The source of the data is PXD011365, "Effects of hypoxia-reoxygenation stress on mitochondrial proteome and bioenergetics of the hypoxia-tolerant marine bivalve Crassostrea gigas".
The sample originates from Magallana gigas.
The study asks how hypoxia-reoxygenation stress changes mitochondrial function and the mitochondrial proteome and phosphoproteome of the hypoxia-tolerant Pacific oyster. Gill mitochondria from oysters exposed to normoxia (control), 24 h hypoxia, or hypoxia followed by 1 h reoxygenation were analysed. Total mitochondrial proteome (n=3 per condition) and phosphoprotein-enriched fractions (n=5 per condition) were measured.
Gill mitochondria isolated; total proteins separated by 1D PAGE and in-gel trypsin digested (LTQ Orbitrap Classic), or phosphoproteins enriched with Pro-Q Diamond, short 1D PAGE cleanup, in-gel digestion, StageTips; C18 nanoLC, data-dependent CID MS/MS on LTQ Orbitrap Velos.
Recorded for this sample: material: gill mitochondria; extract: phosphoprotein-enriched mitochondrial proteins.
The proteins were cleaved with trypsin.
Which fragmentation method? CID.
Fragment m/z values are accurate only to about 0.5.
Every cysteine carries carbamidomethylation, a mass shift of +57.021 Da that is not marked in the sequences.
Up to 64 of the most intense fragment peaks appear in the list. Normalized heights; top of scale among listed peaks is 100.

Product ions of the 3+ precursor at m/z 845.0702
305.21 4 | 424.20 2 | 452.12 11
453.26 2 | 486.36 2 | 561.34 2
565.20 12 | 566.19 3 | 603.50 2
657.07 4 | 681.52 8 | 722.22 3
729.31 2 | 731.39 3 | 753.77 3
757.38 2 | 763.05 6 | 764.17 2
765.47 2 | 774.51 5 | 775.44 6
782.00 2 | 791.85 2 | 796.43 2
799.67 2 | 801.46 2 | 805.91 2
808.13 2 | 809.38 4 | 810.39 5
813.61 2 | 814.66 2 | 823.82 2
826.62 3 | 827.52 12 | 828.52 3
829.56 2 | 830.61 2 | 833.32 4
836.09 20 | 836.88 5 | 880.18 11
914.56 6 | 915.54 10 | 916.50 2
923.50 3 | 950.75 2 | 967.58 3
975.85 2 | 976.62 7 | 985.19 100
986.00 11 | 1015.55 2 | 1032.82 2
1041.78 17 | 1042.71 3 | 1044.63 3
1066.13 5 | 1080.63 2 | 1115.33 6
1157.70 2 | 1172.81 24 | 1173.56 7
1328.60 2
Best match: [Acetyl]-M[Oxidation]DFLPISFYRPGYQAQGTPMR
Assignment confidence: 98%
Elemental formula: C115H169N29O32S2 | Mass error: -1.7 ppm | Intensity explained: 58% | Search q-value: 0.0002 | Precursor neutral mass: 2532.189 Da | Order not fixed by the main ion series: P5-I6, S7-F8, P11-Q16, P19-R21
Peak annotations:
y17++ 985.19
y20++ 1172.81
y18++ 1041.78
b4 565.20
y14-H2O++ 827.52
b3 452.12
y15++ 880.18
y12++ 681.52
y13++ 763.05
b6 775.44
b18++ 1066.13
b2 305.21
b4 iso1 566.19
y11++ 603.50
y4-H2O 486.36
b17++ 1015.55
b6-H2O 757.38
y5 561.34
b10 1328.60
b3 iso1 453.26